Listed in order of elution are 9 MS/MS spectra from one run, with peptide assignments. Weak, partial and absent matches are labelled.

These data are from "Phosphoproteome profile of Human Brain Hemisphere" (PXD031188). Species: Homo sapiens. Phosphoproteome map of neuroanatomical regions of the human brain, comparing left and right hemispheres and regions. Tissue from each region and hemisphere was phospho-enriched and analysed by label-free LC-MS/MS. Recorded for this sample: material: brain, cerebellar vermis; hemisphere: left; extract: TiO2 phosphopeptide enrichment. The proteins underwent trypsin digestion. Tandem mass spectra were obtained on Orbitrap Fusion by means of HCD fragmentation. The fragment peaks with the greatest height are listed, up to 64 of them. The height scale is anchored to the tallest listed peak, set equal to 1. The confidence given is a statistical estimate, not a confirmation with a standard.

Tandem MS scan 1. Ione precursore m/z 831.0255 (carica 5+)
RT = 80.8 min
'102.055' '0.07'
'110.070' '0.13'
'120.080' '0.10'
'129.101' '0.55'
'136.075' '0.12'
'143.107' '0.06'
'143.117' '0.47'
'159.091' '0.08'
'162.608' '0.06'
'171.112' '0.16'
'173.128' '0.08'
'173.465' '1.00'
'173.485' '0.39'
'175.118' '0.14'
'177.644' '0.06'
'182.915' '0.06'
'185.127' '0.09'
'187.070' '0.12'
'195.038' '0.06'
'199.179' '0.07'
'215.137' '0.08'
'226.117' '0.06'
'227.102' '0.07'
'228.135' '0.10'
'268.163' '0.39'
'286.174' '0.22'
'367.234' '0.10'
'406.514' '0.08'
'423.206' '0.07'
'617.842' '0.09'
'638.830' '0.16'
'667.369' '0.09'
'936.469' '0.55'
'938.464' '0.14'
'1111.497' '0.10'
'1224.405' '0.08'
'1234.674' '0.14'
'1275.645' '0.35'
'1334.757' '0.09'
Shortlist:
  AVGEEVWHSKWYDAKEASMEGIVTIVGLKPETTYAVR at M+1 (prob. 0.60)
Fragment ions:
- immonium E, 102.055
- immonium H, 110.070
- immonium Y, 136.075
- a2, 143.117
- immonium W, 159.091
- b2, 171.112
- y1, 175.118
- b3, 228.135
- y11++, 617.842
- y12++, 667.369
- y8, 936.469
- y11, 1234.674

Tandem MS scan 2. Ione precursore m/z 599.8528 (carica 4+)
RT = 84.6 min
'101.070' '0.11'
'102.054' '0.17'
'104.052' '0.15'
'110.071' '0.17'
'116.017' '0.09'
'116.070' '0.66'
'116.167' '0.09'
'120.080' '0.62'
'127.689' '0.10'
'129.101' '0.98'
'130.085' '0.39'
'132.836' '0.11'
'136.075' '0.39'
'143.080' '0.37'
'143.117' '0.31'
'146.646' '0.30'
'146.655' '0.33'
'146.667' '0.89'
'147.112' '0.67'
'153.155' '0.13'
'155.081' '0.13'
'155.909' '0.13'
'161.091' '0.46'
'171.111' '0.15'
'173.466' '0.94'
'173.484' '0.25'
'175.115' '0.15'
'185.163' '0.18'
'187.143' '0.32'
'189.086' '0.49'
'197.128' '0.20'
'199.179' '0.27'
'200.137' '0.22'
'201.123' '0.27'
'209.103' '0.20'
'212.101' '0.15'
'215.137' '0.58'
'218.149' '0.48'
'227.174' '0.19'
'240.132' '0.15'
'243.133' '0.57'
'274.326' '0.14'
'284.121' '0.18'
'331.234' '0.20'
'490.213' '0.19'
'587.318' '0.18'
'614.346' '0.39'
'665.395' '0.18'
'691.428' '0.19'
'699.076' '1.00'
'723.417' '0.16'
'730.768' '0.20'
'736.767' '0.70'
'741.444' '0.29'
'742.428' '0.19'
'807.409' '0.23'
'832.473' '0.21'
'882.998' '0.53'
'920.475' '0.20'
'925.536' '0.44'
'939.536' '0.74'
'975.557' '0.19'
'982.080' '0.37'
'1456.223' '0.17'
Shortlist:
  STITSR(+14.02)EVQTAVRLLLPGELAK (prob. 0.15)
  STITSREVQTAVR(+14.02)LLLPGELAK (prob. 0.15)
Fragment ions, taking the likeliest candidate:
- immonium Q, 101.070
- immonium E, 102.054
- y1-H2O, 129.101
- y1-NH3, 130.085
- y1, 147.112
- a2, 161.091
- b2, 189.086
- y2-H2O, 200.137
- y2-NH3, 201.123
- y2, 218.149
- PGE internal, 284.121
- y3, 331.234
- y6, 614.346
- y18+++, 665.395
- y19+++, 699.076
- y20+++, 736.767

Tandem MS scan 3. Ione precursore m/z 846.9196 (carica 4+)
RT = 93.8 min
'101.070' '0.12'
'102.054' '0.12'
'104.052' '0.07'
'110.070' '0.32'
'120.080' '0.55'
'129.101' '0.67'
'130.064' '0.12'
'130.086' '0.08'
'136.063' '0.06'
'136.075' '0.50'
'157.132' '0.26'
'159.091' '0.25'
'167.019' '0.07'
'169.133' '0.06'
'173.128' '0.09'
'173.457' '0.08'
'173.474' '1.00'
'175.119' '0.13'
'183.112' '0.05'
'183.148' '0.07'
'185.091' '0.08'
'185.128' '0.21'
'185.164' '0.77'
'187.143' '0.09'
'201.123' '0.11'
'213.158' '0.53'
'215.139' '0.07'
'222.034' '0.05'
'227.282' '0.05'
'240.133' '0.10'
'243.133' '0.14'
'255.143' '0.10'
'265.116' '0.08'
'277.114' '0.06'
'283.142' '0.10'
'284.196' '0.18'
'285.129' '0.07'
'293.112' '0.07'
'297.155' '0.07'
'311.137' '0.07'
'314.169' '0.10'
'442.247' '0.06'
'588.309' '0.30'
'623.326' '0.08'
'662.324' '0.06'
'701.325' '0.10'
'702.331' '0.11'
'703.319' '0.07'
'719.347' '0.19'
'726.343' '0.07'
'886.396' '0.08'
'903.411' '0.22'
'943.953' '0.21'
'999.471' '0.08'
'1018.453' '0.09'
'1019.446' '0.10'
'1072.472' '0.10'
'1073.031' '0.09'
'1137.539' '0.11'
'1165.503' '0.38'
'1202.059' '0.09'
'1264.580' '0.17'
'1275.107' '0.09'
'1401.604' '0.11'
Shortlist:
  VLALEYFFEEKQPLQFHVFDAEDGATSPR at M+1 (prob. 0.80)
  VLALEYFFEEKQ(+0.98)PLQFHVFDAEDGATSPR (prob. 0.05)
Fragment ions, taking the likeliest candidate:
- immonium Q, 101.070
- immonium E, 102.054
- immonium H, 110.070
- immonium F, 120.080
- immonium Y, 136.075
- LA-CO internal, 157.132
- y1, 175.119
- SP internal, 185.091
- LA internal, 185.128
- a2, 185.164
- b2, 213.158
- LE-CO internal, 215.139
- LE internal, 243.133
- y2-NH3, 255.143
- EY-CO internal, 265.116
- YF-CO internal, 283.142
- b3, 284.196
- EY internal, 293.112
- YF internal, 311.137
- ALE internal, 314.169
- y4-H2O, 442.247
- y6, 588.309
- PLQFH internal, 623.326
- y13++, 701.325
- y9-NH3, 886.396
- y9, 903.411
- y17++, 943.953
- y18-NH3++, 999.471
- y10, 1018.453
- y11, 1165.503
- y12, 1264.580

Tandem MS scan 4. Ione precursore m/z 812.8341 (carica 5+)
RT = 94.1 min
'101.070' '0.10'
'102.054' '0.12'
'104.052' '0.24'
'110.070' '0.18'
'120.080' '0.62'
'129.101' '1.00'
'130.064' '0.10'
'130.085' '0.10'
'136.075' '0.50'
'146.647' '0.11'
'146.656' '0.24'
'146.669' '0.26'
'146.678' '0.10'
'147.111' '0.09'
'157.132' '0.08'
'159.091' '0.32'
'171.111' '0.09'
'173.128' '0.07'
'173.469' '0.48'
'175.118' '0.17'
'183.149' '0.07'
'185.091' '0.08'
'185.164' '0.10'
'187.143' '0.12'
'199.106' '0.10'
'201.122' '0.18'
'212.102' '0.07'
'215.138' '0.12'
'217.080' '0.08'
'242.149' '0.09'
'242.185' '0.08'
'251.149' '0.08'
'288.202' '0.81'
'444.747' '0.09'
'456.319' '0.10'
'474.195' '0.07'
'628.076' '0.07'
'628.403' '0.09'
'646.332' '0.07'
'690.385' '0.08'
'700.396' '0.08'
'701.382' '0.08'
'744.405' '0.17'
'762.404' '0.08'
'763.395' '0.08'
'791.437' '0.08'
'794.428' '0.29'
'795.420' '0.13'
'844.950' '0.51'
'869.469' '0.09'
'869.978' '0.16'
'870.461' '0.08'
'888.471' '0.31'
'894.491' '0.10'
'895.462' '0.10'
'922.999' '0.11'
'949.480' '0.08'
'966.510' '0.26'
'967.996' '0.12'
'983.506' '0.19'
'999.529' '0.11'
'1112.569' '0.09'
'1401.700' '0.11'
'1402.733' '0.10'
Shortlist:
  TLKLATPTYGDLNHLVSATMSGVTTSLRFPGQLNADLR at M+1 (prob. 0.90)
Fragment ions:
- immonium Q, 101.070
- immonium M, 104.052
- immonium H, 110.070
- immonium F, 120.080
- immonium Y, 136.075
- TP-CO internal, 171.111
- VT-CO internal, 173.128
- y1, 175.118
- a2, 187.143
- TP internal, 199.106
- VT internal, 201.122
- b2, 215.138
- QL internal, 242.149
- LK internal, 242.185
- HL internal, 251.149
- y2, 288.202
- b4, 456.319
- b6, 628.403
- y12++, 700.396
- y6, 701.382
- b14++, 763.395
- y14++, 794.428
- y15++, 844.950
- b16++, 869.469
- b16++ 13C, 869.978
- y16++, 894.491
- y17++, 922.999
- y18++, 966.510
- y9, 983.506
- y10-H2O, 1112.569

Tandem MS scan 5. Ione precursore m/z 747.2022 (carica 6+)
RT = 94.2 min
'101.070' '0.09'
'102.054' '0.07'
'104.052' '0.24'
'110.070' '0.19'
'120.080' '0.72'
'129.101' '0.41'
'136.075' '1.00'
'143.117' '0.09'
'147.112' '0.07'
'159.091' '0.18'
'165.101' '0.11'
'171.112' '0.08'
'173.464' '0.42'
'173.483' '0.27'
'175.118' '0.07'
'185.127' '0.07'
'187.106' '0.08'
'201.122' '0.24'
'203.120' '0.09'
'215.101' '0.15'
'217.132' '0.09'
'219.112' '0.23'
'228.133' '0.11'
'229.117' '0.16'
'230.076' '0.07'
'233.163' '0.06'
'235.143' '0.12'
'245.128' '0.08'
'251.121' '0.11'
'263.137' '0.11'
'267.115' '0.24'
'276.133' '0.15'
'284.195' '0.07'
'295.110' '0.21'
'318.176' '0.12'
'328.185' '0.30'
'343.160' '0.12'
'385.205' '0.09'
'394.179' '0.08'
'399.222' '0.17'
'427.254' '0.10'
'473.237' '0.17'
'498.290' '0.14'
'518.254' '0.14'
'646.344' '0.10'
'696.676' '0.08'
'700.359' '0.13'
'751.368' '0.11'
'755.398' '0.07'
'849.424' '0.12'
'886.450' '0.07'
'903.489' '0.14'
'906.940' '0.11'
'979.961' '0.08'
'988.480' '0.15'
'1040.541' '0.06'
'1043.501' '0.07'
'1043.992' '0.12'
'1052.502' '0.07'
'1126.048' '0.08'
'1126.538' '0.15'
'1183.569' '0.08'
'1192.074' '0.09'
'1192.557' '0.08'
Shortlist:
  VDIVAINDPFIDLNYMVYMFQYDSTHGKFHGTVKAENGK at M+1 (prob. 0.85)
Fragment ions:
- immonium Q, 101.070
- immonium E, 102.054
- immonium M, 104.052
- immonium H, 110.070
- immonium F, 120.080
- y1-H2O, 129.101
- immonium Y, 136.075
- VA-CO internal, 143.117
- y1, 147.112
- VA internal, 171.112
- AI internal, 185.127
- a2, 187.106
- TV internal, 201.122
- b2, 215.101
- PF-CO internal, 217.132
- IN internal, 228.133
- DI internal, 229.117
- ND internal, 230.076
- VY-CO internal, 235.143
- PF internal, 245.128
- y5-NH3++, 251.121
- VY internal, 263.137
- YM-CO internal, 267.115
- FQ internal, 276.133
- IVA internal, 284.195
- YM internal, 295.110
- y3, 318.176
- b3, 328.185
- IND internal, 343.160
- YMV internal, 394.179
- DIVA internal, 399.222
- b4, 427.254
- DPFI internal, 473.237
- b5, 498.290
- y5, 518.254
- y6, 646.344
- PFIDLN internal, 700.359
- y14++, 755.398
- y16++, 849.424
- y9-NH3, 886.450
- y9, 903.489
- y17++, 906.940
- y18-NH3++, 979.961
- y18++, 988.480
- y10, 1040.541
- y19-H2O++, 1043.501
- y19-NH3++, 1043.992
- y19++, 1052.502
- y20++, 1126.048

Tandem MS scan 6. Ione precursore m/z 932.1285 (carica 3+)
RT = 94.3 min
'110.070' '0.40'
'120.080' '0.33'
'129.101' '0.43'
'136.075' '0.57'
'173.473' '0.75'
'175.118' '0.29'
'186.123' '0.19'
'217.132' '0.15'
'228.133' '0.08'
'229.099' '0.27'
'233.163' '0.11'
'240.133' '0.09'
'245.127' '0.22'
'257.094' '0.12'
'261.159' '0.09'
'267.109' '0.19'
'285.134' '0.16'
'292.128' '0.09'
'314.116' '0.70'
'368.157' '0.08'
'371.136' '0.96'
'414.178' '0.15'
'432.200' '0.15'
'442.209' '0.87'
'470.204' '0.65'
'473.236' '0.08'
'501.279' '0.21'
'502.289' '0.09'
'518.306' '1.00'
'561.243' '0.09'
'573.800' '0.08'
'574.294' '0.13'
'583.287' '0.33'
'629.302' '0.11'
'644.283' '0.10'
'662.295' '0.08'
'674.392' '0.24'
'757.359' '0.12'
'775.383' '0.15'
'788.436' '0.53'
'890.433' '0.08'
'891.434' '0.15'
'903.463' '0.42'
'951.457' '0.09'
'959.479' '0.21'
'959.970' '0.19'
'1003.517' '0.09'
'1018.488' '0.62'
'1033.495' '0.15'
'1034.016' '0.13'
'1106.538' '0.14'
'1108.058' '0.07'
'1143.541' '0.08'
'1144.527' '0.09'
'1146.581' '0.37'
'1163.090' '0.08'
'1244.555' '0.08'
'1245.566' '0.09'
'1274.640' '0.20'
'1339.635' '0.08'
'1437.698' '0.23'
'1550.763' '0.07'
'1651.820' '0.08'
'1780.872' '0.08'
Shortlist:
  C(+39.99)IGGVIFFHETLYQKDDNGVPFVR (prob. 0.75)
Fragment ions:
- immonium H, 110.070
- immonium F, 120.080
- immonium Y, 136.075
- y1, 175.118
- PF-CO internal, 217.132
- IGG internal, 228.133
- a2, 229.099
- IF-CO internal, 233.163
- PF internal, 245.127
- b2, 257.094
- IF internal, 261.159
- HE internal, 267.109
- FH internal, 285.134
- YQ internal, 292.128
- b3, 314.116
- HET internal, 368.157
- b4, 371.136
- FFH internal, 432.200
- a5, 442.209
- b5, 470.204
- y4-NH3, 501.279
- y4, 518.306
- FFHE internal, 561.243
- y10++, 573.800
- b6, 583.287
- y6, 674.392
- y7, 788.436
- y8, 903.463
- y16++, 959.479
- y9, 1018.488
- y18++, 1106.538
- y10, 1146.581
- y19++, 1163.090
- y11, 1274.640
- b12-H2O, 1339.635
- y12, 1437.698
- y14, 1651.820
- y15, 1780.872

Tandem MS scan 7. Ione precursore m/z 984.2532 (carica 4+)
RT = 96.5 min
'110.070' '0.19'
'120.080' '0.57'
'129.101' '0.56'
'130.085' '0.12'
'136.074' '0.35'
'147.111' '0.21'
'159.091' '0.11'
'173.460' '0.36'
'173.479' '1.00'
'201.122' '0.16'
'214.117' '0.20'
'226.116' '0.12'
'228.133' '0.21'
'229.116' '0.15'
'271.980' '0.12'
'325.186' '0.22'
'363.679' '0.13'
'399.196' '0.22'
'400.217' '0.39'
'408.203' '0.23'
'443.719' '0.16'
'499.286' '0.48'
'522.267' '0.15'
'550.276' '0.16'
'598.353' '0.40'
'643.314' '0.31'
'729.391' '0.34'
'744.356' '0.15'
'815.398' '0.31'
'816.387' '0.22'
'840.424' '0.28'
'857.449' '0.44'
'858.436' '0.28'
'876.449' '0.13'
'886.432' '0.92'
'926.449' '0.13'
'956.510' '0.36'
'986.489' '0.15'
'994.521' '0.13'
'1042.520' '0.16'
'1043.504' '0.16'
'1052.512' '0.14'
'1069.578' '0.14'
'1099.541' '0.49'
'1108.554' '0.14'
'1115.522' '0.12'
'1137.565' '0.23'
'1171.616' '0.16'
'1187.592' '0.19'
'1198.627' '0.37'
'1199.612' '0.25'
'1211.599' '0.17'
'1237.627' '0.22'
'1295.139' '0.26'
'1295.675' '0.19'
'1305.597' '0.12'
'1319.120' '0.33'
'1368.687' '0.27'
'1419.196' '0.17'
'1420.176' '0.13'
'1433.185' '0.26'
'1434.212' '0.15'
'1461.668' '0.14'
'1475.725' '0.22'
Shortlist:
  RGTGGVDTAAVGGVFDVSNADRLGFSEVELVQ(-17.03)MVVDGVK (prob. 0.30)
Fragment ions:
- immonium F, 120.080
- y1-H2O, 129.101
- y1-NH3, 130.085
- y1, 147.111
- EV-CO internal, 201.122
- GGV internal, 214.117
- AVG internal, 228.133
- EV internal, 229.116
- b8-H2O++, 363.679
- b9-H2O++, 399.196
- y4-H2O, 400.217
- b9++, 408.203
- b10++, 443.719
- y5-H2O, 499.286
- b13++, 550.276
- y6-H2O, 598.353
- b7, 643.314
- y7-H2O, 729.391
- b8, 744.356
- b9, 815.398
- y8-H2O, 840.424
- y8, 858.436
- b10, 886.432
- y18++, 994.521
- b12, 1042.520
- b22-NH3++, 1043.504
- b13, 1099.541
- b23++, 1108.554
- b14, 1198.627
- y11, 1199.612
- y23++, 1237.627
- y24++, 1295.139
- y25++, 1368.687

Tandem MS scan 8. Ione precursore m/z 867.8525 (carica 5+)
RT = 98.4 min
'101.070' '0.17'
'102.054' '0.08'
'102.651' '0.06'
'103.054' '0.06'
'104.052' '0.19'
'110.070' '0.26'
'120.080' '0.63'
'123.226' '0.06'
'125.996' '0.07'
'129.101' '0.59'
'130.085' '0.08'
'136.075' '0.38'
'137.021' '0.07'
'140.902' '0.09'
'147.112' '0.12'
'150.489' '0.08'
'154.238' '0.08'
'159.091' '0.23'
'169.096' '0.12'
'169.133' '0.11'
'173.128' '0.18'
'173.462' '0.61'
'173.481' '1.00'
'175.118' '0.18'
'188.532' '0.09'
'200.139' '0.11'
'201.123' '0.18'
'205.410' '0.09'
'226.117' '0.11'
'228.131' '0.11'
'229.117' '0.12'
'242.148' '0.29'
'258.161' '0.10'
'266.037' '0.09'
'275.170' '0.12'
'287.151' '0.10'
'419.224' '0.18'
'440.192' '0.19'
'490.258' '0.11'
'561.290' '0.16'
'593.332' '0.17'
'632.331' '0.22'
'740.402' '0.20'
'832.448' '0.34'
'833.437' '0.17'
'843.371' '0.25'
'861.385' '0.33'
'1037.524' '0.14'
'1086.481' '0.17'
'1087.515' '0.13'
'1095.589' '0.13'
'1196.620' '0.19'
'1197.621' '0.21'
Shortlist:
  SWSHYTVPAGMTVIQWVSDFSERIKQLQN(+0.98)ISLAAASGGAK (prob. 0.50)
  SWSHYTVPAGMTVIQWVSDFSERIKQLQ(+0.98)NISLAAASGGAK (prob. 0.15)
  SWSHYTVPAGMTVIQWVSDFSERIKQ(+0.98)LQNISLAAASGGAK (prob. 0.15)
  SWSHYTVPAGMTVIQWVSDFSERIKQLQNISLAAASGGAK at M+1 (prob. 0.05)
Fragment ions, taking the likeliest candidate:
- immonium Q, 101.070
- immonium E, 102.054
- immonium M, 104.052
- immonium H, 110.070
- immonium F, 120.080
- y1-H2O, 129.101
- y1-NH3, 130.085
- immonium Y, 136.075
- y1, 147.112
- immonium W, 159.091
- PA internal, 169.096
- y2-H2O, 200.139
- y2-NH3, 201.123
- PAG internal, 226.117
- N(+0.98)I internal, 229.117
- IQ internal, 242.148
- y3, 275.170
- y5, 419.224
- y6, 490.258
- y7, 561.290
- y8, 632.331
- y10, 832.448
- b7-H2O, 843.371
- b7, 861.385
- b10, 1086.481
- y21++, 1095.589
- y23++, 1196.620

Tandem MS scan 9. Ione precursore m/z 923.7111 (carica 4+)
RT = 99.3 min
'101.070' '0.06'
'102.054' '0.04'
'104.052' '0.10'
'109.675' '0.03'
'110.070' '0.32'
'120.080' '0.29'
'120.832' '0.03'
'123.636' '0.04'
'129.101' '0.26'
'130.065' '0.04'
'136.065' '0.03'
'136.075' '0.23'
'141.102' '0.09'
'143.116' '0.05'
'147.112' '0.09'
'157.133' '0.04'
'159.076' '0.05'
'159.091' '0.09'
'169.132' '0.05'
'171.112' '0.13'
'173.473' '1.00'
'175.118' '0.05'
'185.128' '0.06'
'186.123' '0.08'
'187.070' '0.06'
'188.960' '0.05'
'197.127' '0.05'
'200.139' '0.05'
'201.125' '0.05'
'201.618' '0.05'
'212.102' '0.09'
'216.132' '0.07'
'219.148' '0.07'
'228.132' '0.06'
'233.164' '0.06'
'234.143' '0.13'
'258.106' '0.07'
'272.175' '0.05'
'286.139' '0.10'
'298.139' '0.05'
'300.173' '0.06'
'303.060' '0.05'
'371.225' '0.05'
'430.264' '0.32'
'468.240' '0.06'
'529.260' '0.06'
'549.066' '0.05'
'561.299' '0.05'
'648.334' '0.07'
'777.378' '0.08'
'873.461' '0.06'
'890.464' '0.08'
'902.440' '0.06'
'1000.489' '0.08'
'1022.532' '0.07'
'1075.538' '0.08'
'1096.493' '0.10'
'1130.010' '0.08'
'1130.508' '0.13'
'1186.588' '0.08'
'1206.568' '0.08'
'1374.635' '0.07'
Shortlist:
  FVSKEMENMYIEELKSSVNLLMANLESMPVSK at M+1 (prob. 0.85)
Fragment ions:
- immonium E, 102.054
- immonium M, 104.052
- immonium F, 120.080
- y1-H2O, 129.101
- immonium Y, 136.075
- y1, 147.112
- y2-H2O, 216.132
- a2, 219.148
- y2, 234.143
- ELK internal, 371.225
- y4, 430.264
- y10-H2O++, 529.260
- y5, 561.299
- y6, 648.334
- y7, 777.378
- y8, 890.464
- y19-NH3++, 1022.532
- y10, 1075.538
- b20++, 1186.588
- y11, 1206.568